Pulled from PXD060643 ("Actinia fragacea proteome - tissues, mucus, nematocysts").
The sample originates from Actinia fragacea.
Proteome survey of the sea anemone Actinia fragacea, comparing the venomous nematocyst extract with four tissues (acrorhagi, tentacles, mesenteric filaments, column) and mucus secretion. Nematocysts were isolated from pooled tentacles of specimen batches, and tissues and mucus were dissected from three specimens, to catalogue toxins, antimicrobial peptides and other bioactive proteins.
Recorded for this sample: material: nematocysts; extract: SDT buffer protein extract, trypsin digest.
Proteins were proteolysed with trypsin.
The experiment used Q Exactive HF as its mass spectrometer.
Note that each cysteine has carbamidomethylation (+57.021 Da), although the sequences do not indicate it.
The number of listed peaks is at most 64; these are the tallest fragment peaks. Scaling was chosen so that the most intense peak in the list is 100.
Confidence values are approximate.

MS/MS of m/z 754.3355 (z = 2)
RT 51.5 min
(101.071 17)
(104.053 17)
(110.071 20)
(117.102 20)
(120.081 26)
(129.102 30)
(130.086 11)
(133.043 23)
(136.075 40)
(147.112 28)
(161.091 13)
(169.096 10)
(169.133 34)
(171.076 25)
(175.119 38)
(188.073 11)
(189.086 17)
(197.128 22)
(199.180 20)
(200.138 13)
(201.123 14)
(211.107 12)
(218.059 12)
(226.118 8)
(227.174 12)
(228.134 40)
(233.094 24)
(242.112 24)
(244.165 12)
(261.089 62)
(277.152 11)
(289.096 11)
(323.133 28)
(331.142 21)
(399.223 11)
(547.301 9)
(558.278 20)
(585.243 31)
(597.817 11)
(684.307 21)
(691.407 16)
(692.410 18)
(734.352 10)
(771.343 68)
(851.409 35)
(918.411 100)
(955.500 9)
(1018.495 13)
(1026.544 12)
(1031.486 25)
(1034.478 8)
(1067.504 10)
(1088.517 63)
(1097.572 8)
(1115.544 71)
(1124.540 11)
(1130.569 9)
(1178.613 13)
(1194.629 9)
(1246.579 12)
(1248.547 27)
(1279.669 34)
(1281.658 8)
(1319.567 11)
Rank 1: TSACGLFSVCYSR, probability 99%
Calculated mass: 1506.6595 Da | Precursor error: -2.0 ppm | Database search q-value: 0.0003 | Source protein: Serine/threonine-protein phosphatase 2A 65 kDa regulatory subunit A alpha isoform-like (LOC116298252, A0A6P8IC47) | Position in protein: 145-157 | Observed mass: 1506.656 Da | Residues whose order the peaks leave open: T1-S2, C10-S12
Matched peaks:
(101.071 17) none
(104.053 17) none
(110.071 20) none
(117.102 20) none
(120.081 26) imm F
(129.102 30) none
(130.086 11) none
(133.043 23) imm C(cam)
(136.075 40) imm Y
(147.112 28) none
(161.091 13) a2+
(169.096 10) none
(169.133 34) none
(171.076 25) b2-H2O+
(175.119 38) y1+
(188.073 11) none
(189.086 17) b2+
(197.128 22) none
(199.180 20) none
(200.138 13) none
(201.123 14) none
(211.107 12) none
(218.059 12) none
(226.118 8) none
(227.174 12) none
(228.134 40) none
(233.094 24) none
(242.112 24) b3-H2O+
(244.165 12) none
(261.089 62) none
(277.152 11) none
(289.096 11) int ACG
(323.133 28) none
(331.142 21) int CGL
(399.223 11) none
(547.301 9) none
(558.278 20) none
(585.243 31) y4+
(597.817 11) none
(684.307 21) y5+
(691.407 16) none
(692.410 18) none
(734.352 10) none
(771.343 68) y6+
(851.409 35) none
(918.411 100) y7+
(955.500 9) none
(1018.495 13) none
(1026.544 12) none
(1031.486 25) y8+
(1034.478 8) none
(1067.504 10) none
(1088.517 63) y9+
(1097.572 8) none
(1115.544 71) none
(1124.540 11) none
(1130.569 9) none
(1178.613 13) none
(1194.629 9) none
(1246.579 12) none
(1248.547 27) y10+
(1279.669 34) none
(1281.658 8) none
(1319.567 11) none